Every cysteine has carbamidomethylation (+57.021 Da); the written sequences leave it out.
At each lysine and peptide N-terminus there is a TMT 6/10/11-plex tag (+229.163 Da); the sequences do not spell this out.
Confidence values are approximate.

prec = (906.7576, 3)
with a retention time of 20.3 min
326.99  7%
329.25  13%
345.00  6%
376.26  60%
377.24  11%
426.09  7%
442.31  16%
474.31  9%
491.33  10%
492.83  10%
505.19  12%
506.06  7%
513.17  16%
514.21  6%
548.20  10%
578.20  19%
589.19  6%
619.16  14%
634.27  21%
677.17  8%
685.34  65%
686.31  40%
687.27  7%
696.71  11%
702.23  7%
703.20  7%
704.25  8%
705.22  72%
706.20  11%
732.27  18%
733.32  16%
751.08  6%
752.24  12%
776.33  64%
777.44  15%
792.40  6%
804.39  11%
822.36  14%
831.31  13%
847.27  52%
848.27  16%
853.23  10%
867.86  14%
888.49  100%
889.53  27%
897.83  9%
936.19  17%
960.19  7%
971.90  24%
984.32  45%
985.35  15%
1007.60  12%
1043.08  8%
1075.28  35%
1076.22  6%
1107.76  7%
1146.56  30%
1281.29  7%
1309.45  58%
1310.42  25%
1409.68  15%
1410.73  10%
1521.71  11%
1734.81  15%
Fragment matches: 376.26 = y1 +K, 505.19 = y2 +E, 634.27 = y3 +E, 705.22 = y4 +A, 776.33 = y5 +A, 847.27 = y6 +A, 984.32 = y7 +H, 492.83 = y7(2+), 1409.68 = y11, 822.36 = y13(2+) +AY, 345.00 = b1 +D, 474.31 = b2 +E, 702.23 = b4 +NN, 831.31 = b5 +E, 960.19 = b6 +E, 1075.28 = b7 +D, 1146.56 = b8 +A, 1309.45 = b9 +Y, 704.25 = b10(2+) +P, 1521.71 = b11 +D, 1734.81 = b13 +NV, 867.86 = b13(2+), 971.90 = b15(2+) +HA, 1007.60 = b16(2+) +A, 1043.08 = b17(2+) +A, 1107.76 = b18(2+) +E, 685.34 = b4-NH3, 752.24 = b11-H2O(2+), 936.19 = b14(2+) or y15-NH3(2+), 377.24 = y1+i, 706.20 = y4+i, 777.44 = y5+i, 848.27 = y6+i, 985.35 = y7+i, 1076.22 = b7+i, 1310.42 = b9+i, 1410.73 = y11+i
Proposed sequence: DENNEEDAYPDNVHAAAEEK, probability 0.99
Chemical formula: C108[13C]8H174N28[15N]2O45; Precursor error: +1.9 ppm; Matched intensity: 67%; Backbone bonds with an ion: 17 of 19; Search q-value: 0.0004; Neutral mass: 2717.251 Da; Residues whose order the peaks leave open: N12-V13

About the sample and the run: Source organism: Homo sapiens. Recorded for this sample: material: cells (streptavidin-enriched proximity-labeled proteins); genotype: doxycycline-inducible AT1R-APEX overexpression; extract: biotin-streptavidin enrichment; method: TMT multiplexed labeling, Orbitrap. For digestion, trypsin was used. Fragmentation: CID. MS2 resolution: low (0.5 m/z tolerance).